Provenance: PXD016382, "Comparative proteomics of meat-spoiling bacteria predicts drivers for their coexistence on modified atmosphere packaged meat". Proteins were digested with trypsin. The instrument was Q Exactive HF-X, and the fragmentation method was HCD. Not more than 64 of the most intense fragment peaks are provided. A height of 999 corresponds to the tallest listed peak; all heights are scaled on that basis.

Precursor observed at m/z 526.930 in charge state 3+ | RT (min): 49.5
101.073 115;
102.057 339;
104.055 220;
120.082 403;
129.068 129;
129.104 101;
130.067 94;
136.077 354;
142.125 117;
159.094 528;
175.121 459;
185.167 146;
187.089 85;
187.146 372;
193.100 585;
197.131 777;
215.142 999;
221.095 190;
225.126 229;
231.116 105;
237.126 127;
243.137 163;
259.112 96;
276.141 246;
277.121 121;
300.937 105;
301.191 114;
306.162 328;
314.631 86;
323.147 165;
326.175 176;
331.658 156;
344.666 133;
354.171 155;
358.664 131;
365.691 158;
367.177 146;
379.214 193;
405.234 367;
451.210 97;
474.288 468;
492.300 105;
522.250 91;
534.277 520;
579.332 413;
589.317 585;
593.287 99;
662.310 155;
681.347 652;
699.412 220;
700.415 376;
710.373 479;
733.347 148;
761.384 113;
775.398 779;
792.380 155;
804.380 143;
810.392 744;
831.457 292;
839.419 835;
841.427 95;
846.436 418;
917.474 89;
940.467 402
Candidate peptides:
- NPHGQQAAWDWLR [99%]
Elemental formula: C71H99N23O19
Calculated monoisotopic mass: 1577.7488 Da
Cleavages seen: 6 of 12
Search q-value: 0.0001
Peak identities:
101.073 115 (imm. Q);
102.057 339 (?);
104.055 220 (?);
120.082 403 (?);
129.068 129 (?);
129.104 101 (?);
130.067 94 (?);
136.077 354 (?);
142.125 117 (?);
159.094 528 (imm. W);
175.121 459 (y(1));
185.167 146 (?);
187.089 85 (?);
187.146 372 (?);
193.100 585 (?);
197.131 777 (?);
215.142 999 (?);
221.095 190 (?);
225.126 229 (?);
231.116 105 (?);
237.126 127 (?);
243.137 163 (?);
259.112 96 (b(5)-NH3 2+);
276.141 246 (?);
277.121 121 (?);
300.937 105 (?);
301.191 114 (?);
306.162 328 (?);
314.631 86 (?);
323.147 165 (b(6)-NH3 2+);
326.175 176 (?);
331.658 156 (b(6) 2+);
344.666 133 (?);
354.171 155 (?);
358.664 131 (b(7)-NH3 2+);
365.691 158 (?);
367.177 146 (b(7) 2+);
379.214 193 (?);
405.234 367 (?);
451.210 97 (int(HGQQ));
474.288 468 (y(3));
492.300 105 (?);
522.250 91 (?);
534.277 520 (?);
579.332 413 (?);
589.317 585 (y(4));
593.287 99 (?);
662.310 155 (b(6));
681.347 652 (?);
699.412 220 (?);
700.415 376 (?);
710.373 479 (?);
733.347 148 (b(7));
761.384 113 (?);
775.398 779 (y(5));
792.380 155 (?);
804.380 143 (b(8));
810.392 744 (?);
831.457 292 (?);
839.419 835 (?);
841.427 95 (?);
846.436 418 (y(6));
917.474 89 (y(7));
940.467 402 (?)
Looks chimeric with: LTEMSLGFR (2+, m/z 527.28): b(2) 215.142, y(3) 379.214, y(4) 492.300, y(5) 579.332, y(6) 710.373, y(7) 839.419, y(8) 940.467